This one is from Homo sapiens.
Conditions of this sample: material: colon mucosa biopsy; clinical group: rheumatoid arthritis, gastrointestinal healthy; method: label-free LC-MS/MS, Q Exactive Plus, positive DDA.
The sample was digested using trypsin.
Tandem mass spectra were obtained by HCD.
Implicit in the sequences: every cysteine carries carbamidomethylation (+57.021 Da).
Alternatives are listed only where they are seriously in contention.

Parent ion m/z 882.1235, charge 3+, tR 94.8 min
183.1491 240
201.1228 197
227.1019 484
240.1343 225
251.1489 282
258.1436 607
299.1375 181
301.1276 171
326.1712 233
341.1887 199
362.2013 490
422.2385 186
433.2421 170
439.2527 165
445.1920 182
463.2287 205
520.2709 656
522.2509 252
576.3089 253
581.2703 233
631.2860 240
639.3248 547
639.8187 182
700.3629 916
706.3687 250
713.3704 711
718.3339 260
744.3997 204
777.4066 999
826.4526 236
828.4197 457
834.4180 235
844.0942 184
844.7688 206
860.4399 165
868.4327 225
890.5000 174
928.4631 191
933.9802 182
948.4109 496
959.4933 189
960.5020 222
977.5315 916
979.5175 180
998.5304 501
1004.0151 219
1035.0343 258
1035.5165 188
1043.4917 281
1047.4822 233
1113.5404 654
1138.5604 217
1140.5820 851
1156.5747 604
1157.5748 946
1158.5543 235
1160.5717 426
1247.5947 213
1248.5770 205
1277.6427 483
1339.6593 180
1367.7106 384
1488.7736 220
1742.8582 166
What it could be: {"IPEVHHISQDPLHYSIASVSASQK via the M+1 peak": "highly likely, 90%"}
Mods: none | Calculated monoisotopic mass: 2642.3453 Da | Intensity explained: 56% | Cleavages seen: 15 of 23
What each peak is: 183.1491 (a2+) | 201.1228 (int IS) | 227.1019 (int PE) | 251.1489 (int HI) | 258.1436 (y2-NH3+) | 301.1276 (int HY) | 326.1712 (int PEV) | 362.2013 (y3+) | 433.2421 (y4+) | 439.2527 (b4+) | 463.2287 (int PEVH) | 520.2709 (y5+) | 576.3089 (b5+) | 639.3248 (y12++) | 706.3687 (y7+) | 713.3704 (b6+) | 744.3997 (y14++) | 777.4066 (y8+) | 826.4526 (b7+) | 844.0942 (y23+++) | 868.4327 (b15-H2O++) | 890.5000 (y9+) | 933.9802 (b16++) | 960.5020 (y10-NH3+) | 977.5315 (y10+) | 1138.5604 (b10-H2O+) | 1140.5820 (y11+) | 1156.5747 (b10+) | 1157.5748 (b10+ isotope) | 1277.6427 (y12+)